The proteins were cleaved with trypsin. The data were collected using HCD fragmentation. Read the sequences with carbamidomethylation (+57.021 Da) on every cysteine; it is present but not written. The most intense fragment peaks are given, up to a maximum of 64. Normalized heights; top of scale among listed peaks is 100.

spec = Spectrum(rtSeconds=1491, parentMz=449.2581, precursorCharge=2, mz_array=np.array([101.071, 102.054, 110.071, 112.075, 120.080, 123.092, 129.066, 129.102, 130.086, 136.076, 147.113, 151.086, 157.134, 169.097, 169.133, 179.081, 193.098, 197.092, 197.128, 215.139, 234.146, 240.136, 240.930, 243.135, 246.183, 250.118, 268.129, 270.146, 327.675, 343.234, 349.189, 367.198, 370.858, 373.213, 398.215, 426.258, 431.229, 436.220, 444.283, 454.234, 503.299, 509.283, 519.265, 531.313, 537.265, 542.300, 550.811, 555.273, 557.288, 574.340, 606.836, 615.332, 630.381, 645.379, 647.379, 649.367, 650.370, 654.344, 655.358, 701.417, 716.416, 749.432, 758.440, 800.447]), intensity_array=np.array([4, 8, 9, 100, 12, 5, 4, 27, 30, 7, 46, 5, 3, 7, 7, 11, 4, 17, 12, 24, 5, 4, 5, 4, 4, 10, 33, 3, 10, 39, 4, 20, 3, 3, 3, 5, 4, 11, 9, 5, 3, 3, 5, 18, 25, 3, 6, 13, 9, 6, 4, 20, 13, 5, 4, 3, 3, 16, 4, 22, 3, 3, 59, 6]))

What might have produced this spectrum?
1) (ac)-PGAVSTPVK - 99%

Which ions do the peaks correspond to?
147.113 (y1+), 246.183 (y2+), 343.234 (y3+), 444.283 (y4+), 531.313 (y5+), 630.381 (y6+), 701.417 (y7+), 758.440 (y8+), 197.092 (b2+), 268.129 (b3+), 367.198 (b4+), 454.234 (b5+), 555.273 (b6+), 129.102 (y1-H2O+), 130.086 (y1-NH3+), 179.081 (b2-H2O+), 250.118 (b3-H2O+), 349.189 (b4-H2O+), 436.220 (b5-H2O+), 537.265 (b6-H2O+), 112.075 (a1+), 169.097 (a2+), 240.136 (a3+), 101.071 (internal GA-CO), 129.066 (internal GA), 169.133 (internal PV-CO), 197.128 (internal PV)